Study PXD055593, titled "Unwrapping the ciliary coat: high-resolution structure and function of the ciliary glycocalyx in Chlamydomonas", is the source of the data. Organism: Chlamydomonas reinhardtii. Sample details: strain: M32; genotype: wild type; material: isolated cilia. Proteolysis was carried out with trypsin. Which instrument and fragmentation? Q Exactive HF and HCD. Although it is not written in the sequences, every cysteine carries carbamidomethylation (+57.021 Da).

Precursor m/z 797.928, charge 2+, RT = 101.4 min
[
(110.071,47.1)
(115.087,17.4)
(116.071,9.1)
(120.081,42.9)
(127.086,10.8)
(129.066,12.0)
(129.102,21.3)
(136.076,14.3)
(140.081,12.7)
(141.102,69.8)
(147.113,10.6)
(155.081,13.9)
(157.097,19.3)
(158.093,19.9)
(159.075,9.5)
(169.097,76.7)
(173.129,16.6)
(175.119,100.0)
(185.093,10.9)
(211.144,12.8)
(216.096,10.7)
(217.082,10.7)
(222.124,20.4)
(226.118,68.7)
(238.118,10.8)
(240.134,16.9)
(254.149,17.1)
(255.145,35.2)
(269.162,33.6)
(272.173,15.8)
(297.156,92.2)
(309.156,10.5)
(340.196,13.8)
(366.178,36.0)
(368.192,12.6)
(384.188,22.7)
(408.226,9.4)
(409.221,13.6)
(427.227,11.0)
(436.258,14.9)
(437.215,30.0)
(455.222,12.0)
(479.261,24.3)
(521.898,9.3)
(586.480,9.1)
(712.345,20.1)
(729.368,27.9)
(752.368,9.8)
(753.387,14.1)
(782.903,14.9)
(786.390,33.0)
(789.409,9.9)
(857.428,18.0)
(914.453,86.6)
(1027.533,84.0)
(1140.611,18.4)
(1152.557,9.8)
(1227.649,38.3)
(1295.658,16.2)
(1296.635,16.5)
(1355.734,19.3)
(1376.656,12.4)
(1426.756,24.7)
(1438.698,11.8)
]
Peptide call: APAGASIIGAGPPGTAMR (0.99)
Modifications: none
Matched intensity: 65%
Cleavages seen: 11 of 17
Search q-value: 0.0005
From protein: Intraflagellar transport protein 74 (IFT74, Q6RCE1)
Organism: Chlamydomonas reinhardtii
Measured neutral mass: 1593.841 Da
Fragment matches: 127.086 is int GP-CO; 129.066 is int AG; 141.102 is a2; 155.081 is int GP; 158.093 is y1-NH3; 159.075 is int AS; 169.097 is b2; 175.119 is y1; 216.096 is int GAS; 222.124 is b3-H2O; 226.118 is int PAG; 240.134 is b3; 269.162 is a4; 297.156 is b4; 309.156 is int GPPG; 340.196 is a5; 368.192 is b5; 384.188 is int PAGAS; 427.227 is a6; 437.215 is b6-H2O; 455.222 is b6; 712.345 is y7-NH3; 729.368 is y7; 753.387 is y17-H2O(2+); 786.390 is y8; 789.409 is p-NH3(2+); 857.428 is y9; 914.453 is y10; 1027.533 is y11; 1140.611 is y12; 1227.649 is y13; 1426.756 is y16